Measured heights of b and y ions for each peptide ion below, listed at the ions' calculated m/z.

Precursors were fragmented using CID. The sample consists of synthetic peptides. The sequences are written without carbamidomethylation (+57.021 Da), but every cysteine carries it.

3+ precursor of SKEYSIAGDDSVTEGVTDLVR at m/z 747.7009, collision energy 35
Mz 216.13 Int 1 [b2+]
Mz 254.62 Int 1 [b4++]
Mz 274.19 Int 6 [y2+]
Mz 298.14 Int 1 [b5++]
Mz 302.18 Int 1 [y5++]
Mz 345.18 Int 1 [b3+]
Mz 380.22 Int 1 [y7++]
Mz 387.27 Int 8 [y3+]
Mz 390.20 Int 1 [b7++]
Mz 444.74 Int 2 [y8++]
Mz 476.22 Int 1 [b9++]
Mz 495.27 Int 20 [y9++]
Mz 502.30 Int 27 [y4+]
Mz 508.24 Int 5 [b4+]
Mz 577.25 Int 5 [b11++]
Mz 588.32 Int 1 [y11++]
Mz 595.27 Int 6 [b5+]
Mz 603.35 Int 86 [y5+]
Mz 626.79 Int 10 [b12++]
Mz 677.31 Int 8 [b13++]
Mz 702.41 Int 28 [y6+]
Mz 703.34 Int 12 [y13++]
Mz 708.36 Int 16 [b6+]
Mz 731.85 Int 11 [y14++]
Mz 759.44 Int 100 [y7+]
Mz 767.37 Int 13 [y15++]
Mz 770.34 Int 14 [b15++]
Mz 779.39 Int 14 [b7+]
Mz 819.88 Int 15 [b16++]
Mz 823.92 Int 4 [y16++]
Mz 836.41 Int 3 [b8+]
Mz 867.43 Int 6 [y17++]
Mz 870.40 Int 19 [b17++]
Mz 888.48 Int 32 [y8+]
Mz 927.92 Int 9 [b18++]
Mz 948.96 Int 2 [y18++]
Mz 951.44 Int 5 [b9+]
Mz 984.46 Int 11 [b19++]
Mz 989.53 Int 55 [y9+]
Mz 1013.48 Int 3 [y19++]
Mz 1033.99 Int 18 [b20++]
Mz 1066.47 Int 4 [b10+]
Mz 1077.53 Int 1 [y20++]
Mz 1088.59 Int 3 [y10+]
Mz 1153.50 Int 4 [b11+]
Mz 1175.63 Int 2 [y11+]
Mz 1252.57 Int 20 [b12+]
Mz 1290.65 Int 1 [y12+]
Mz 1353.62 Int 3 [b13+]
Mz 1405.68 Int 1 [y13+]
Mz 1482.66 Int 1 [b14+]
Mz 1539.68 Int 1 [b15+]
Mz 1638.75 Int 1 [b16+]
Mz 1739.80 Int 1 [b17+]

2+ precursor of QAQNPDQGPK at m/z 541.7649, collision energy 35
Mz 200.10 Int 8 [b2+]
Mz 244.17 Int 13 [y2+]
Mz 272.64 Int 4 [y5++]
Mz 301.19 Int 11 [y3+]
Mz 321.17 Int 4 [y6++]
Mz 328.16 Int 15 [b3+]
Mz 378.19 Int 4 [y7++]
Mz 429.25 Int 25 [y4+]
Mz 442.20 Int 17 [b4+]
Mz 442.22 Int 17 [y8++]
Mz 641.33 Int 100 [y6+]
Mz 654.28 Int 16 [b6+]
Mz 755.37 Int 36 [y7+]
Mz 782.34 Int 4 [b7+]
Mz 839.36 Int 1 [b8+]
Mz 883.43 Int 9 [y8+]
Mz 936.42 Int 9 [b9+]
Mz 954.46 Int 6 [y9+]

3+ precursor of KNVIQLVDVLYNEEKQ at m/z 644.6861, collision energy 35
Mz 228.15 Int 1 [b4++]
Mz 243.15 Int 1 [b2+]
Mz 267.13 Int 1 [y4++]
Mz 275.17 Int 4 [y2+]
Mz 292.18 Int 1 [b5++]
Mz 324.15 Int 1 [y5++]
Mz 342.21 Int 1 [b3+]
Mz 348.72 Int 1 [b6++]
Mz 398.26 Int 2 [b7++]
Mz 404.21 Int 2 [y3+]
Mz 405.69 Int 2 [y6++]
Mz 455.30 Int 4 [b4+]
Mz 455.77 Int 4 [b8++]
Mz 462.23 Int 2 [y7++]
Mz 505.31 Int 8 [b9++]
Mz 533.26 Int 2 [y4+]
Mz 561.85 Int 7 [b10++]
Mz 569.27 Int 1 [y9++]
Mz 583.36 Int 2 [b5+]
Mz 618.81 Int 1 [y10++]
Mz 647.30 Int 1 [y5+]
Mz 675.35 Int 1 [y11++]
Mz 696.44 Int 3 [b6+]
Mz 700.40 Int 3 [b12++]
Mz 739.38 Int 1 [y12++]
Mz 764.92 Int 2 [b13++]
Mz 795.51 Int 4 [b7+]
Mz 810.36 Int 13 [y6+]
Mz 829.44 Int 20 [b14++]
Mz 845.46 Int 1 [y14++]
Mz 893.49 Int 100 [b15++]
Mz 902.48 Int 1 [y15++]
Mz 910.54 Int 3 [b8+]
Mz 923.45 Int 3 [y7+]
Mz 1009.60 Int 7 [b9+]
Mz 1022.52 Int 1 [y8+]
Mz 1122.69 Int 3 [b10+]
Mz 1137.54 Int 1 [y9+]
Mz 1236.61 Int 1 [y10+]
Mz 1285.75 Int 1 [b11+]
Mz 1349.69 Int 1 [y11+]
Mz 1399.79 Int 1 [b12+]
Mz 1528.84 Int 1 [b13+]
Mz 1657.88 Int 1 [b14+]

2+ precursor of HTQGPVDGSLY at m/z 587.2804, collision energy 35
Mz 182.08 Int 13 [y1+]
Mz 239.11 Int 2 [b2+]
Mz 261.13 Int 1 [b5++]
Mz 295.17 Int 7 [y2+]
Mz 310.66 Int 3 [b6++]
Mz 367.17 Int 2 [b3+]
Mz 368.17 Int 1 [b7++]
Mz 382.20 Int 3 [y3+]
Mz 396.69 Int 4 [b8++]
Mz 424.19 Int 46 [b4+]
Mz 439.22 Int 3 [y4+]
Mz 440.20 Int 5 [b9++]
Mz 496.74 Int 35 [b10++]
Mz 521.25 Int 3 [b5+]
Mz 554.25 Int 38 [y5+]
Mz 620.32 Int 41 [b6+]
Mz 653.31 Int 4 [y6+]
Mz 735.34 Int 2 [b7+]
Mz 750.37 Int 100 [y7+]
Mz 792.36 Int 8 [b8+]
Mz 807.39 Int 5 [y8+]
Mz 879.40 Int 15 [b9+]
Mz 935.45 Int 2 [y9+]
Mz 992.48 Int 36 [b10+]
Mz 1036.49 Int 1 [y10+]